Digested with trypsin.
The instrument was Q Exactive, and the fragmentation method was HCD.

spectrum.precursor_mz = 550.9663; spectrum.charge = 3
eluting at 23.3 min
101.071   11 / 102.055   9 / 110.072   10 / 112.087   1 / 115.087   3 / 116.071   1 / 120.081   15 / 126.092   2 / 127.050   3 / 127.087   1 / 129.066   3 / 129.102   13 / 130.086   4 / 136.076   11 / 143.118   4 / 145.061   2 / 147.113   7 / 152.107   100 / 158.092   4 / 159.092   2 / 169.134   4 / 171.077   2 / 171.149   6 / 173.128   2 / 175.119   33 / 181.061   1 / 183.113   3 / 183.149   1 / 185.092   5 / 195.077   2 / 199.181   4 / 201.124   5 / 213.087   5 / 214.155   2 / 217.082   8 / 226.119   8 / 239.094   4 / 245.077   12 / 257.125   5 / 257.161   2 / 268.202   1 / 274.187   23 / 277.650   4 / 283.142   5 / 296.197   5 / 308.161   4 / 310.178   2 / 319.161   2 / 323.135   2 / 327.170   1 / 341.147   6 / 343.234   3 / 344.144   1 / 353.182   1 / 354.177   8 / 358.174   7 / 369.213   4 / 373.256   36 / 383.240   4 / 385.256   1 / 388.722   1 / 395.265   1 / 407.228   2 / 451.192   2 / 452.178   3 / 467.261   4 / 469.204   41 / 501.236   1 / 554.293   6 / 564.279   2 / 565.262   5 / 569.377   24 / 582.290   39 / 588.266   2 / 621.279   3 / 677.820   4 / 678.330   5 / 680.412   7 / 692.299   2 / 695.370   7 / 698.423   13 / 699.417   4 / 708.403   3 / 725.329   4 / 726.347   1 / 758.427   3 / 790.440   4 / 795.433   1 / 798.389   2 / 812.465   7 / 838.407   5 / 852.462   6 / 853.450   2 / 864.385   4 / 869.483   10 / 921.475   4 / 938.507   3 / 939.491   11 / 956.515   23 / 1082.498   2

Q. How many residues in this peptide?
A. Number of residues: 14.

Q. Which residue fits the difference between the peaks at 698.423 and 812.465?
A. A residue mass of 114.043, that of asparagine (N), matches the observed gap of 114.042.

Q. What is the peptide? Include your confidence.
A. DPQQIISGNEK[Crotonyl]VVR
Estimated probability: 90%

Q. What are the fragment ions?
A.
101.071,imm(Q)
102.055,imm(E)
112.087,imm(R-NH3)
127.050,internal SG-H2O
145.061,internal SG
158.092,y1-NH3
173.128,internal IS-CO
175.119,y1
183.113,internal IS-H2O
185.092,a2
195.077,b2-H2O
201.124,internal IS
213.087,b2
226.119,internal PQ
257.125,internal QQ
257.161,y2-NH3
268.202,internal K[Crotonyl]V-CO
274.187,y2
296.197,internal K[Crotonyl]V
323.135,b3-H2O
341.147,b3
354.177,internal PQQ
373.256,y3
395.265,internal K[Crotonyl]VV
451.192,b4-H2O
452.178,b4-NH3
467.261,internal PQQI
469.204,b4
554.293,a5
564.279,b5-H2O
565.262,b5-NH3
569.377,y4
582.290,b5
680.412,y5-H2O
695.370,b6
698.423,y5
795.433,y6-NH3
812.465,y6
852.462,y7-NH3
869.483,y7
938.507,y8-H2O
939.491,y8-NH3
956.515,y8

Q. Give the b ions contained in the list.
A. b2, b3, b4, b5 and b6.